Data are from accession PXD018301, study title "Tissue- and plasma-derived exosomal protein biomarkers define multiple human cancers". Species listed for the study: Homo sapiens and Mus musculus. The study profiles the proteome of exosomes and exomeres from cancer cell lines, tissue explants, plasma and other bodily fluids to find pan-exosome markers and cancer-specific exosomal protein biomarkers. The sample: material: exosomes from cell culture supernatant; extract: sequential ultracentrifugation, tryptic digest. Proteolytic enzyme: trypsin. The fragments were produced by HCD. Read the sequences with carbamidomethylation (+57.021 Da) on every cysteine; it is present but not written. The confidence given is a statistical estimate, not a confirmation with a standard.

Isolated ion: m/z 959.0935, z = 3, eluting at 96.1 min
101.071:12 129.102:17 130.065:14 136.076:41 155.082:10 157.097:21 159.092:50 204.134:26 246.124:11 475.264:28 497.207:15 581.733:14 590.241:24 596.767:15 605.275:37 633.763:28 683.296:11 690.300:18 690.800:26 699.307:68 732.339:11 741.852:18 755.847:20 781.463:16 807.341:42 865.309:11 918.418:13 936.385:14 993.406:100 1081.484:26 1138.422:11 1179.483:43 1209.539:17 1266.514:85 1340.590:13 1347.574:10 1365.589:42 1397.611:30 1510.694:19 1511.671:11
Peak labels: 204.134 = y2 +GK; 475.264 = y4 +RD; 807.341 = y7 +GCD; 936.385 = y8 +E; 993.406 = y9 +G; 497.207 = y9++; 1179.483 = y10 +W; 590.241 = y10++; 1266.514 = y11 +S; 633.763 = y11++; 1365.589 = y12 +V; 683.296 = y12++; 732.339 = b6; 918.418 = b7 +W; 1081.484 = b8 +Y; 1209.539 = b9 +Q; 605.275 = b9++; 1340.590 = b10 +M; 1397.611 = b11 +G; 699.307 = b11++; 1510.694 = b12 +I; 755.847 = b12++; 129.102 = y1-H2O; 581.733 = y10-NH3++; 1347.574 = y12-H2O; 596.767 = b9-NH3++; 690.300 = b11-H2O++; 690.800 = b11-NH3++; 157.097 = a2; 101.071 = immonium Q; 136.076 = immonium Y; 159.092 = immonium W
Best match: SPYNNRWYQMGIVSWGEGCDRDGK, probability 0.99
Elemental formula: C124H179N37O39S2; Theoretical neutral mass: 2874.2602 Da; Precursor error: -0.5 ppm; Matched intensity: 90%; Bonds covered: 14 of 23; Source protein: Prothrombin (F2, P00735); Residues: 579-602; Protein's organism: Bos taurus; Observed mass: 2874.259 Da; Order taken from the database: S1-R6, G18-D20, R21-D22, G23-K24